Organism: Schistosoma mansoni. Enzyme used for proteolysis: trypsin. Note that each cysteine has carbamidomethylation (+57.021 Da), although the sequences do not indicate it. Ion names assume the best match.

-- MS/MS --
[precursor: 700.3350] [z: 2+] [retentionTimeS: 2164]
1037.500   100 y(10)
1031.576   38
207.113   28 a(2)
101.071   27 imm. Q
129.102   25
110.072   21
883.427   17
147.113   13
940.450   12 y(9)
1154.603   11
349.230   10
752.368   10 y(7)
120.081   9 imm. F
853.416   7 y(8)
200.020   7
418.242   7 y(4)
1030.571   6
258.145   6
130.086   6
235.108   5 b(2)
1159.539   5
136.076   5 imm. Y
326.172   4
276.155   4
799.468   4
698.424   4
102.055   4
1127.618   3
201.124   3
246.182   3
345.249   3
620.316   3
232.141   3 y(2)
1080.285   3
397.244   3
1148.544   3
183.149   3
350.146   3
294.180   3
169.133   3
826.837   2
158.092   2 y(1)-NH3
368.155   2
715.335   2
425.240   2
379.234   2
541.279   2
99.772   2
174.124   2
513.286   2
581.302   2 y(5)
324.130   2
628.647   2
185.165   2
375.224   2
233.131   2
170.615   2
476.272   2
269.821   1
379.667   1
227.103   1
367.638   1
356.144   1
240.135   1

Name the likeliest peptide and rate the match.
- SFQPSTGNYSVGR - firm, 99%
Apparently also in the isolation window: IRDLTVTPEEVK [z=2] - y(1) 147.11, y(2) 246.18, y(3) 375.22, b(6) 698.42, b(7) 799.47, b(10) 1154.60